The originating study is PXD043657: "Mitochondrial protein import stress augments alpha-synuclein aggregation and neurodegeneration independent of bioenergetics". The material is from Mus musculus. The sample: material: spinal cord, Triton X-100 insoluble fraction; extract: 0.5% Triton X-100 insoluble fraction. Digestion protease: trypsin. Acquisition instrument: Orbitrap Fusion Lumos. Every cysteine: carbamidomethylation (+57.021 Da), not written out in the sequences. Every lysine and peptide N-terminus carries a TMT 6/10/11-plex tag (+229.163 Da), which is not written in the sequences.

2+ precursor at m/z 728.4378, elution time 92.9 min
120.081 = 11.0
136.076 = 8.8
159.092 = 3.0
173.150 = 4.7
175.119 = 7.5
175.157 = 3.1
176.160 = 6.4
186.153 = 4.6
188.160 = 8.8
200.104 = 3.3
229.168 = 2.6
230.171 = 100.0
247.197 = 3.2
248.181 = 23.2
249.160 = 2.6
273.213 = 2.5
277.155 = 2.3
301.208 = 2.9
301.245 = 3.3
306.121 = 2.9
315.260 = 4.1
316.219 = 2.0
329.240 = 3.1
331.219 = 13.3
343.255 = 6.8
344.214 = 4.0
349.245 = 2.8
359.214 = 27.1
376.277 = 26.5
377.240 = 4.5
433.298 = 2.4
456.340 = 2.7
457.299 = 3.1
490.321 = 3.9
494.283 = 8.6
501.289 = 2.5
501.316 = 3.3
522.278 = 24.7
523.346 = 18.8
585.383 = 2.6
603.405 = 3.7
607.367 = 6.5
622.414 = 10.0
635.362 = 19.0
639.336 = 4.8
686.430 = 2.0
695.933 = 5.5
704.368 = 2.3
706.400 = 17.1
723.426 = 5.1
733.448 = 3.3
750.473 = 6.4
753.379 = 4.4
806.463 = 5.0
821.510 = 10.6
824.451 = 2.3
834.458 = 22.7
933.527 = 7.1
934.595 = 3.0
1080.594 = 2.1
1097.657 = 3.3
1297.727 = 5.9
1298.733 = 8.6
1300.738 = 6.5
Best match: EYLAQVFK
Match probability: 99%
Competing matches: n/a
Modified residues: only the fixed ones
Calculated monoisotopic mass: 1454.8539 Da
Precursor mass error: +4.9 ppm
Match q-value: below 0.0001
Protein: ATP synthase subunit s, mitochondrial (Dmac2l, Q9CRA7)
Fragment matches: imm. F 120.081, imm. Y 136.076, internal AQ 200.104, intact tag 230.171, internal YL-CO 249.160, internal YL 277.155, a1 331.219, b1 359.214, y1 376.277, a2 494.283, b2 522.278, y2 523.346, a3 607.367, y3 622.414, b3 635.362, b4 706.400, y4-NH3 733.448, y4 750.473, a5 806.463, y5 821.510, b5 834.458, b6 933.527, y6 934.595, b7 1080.594, y7 1097.657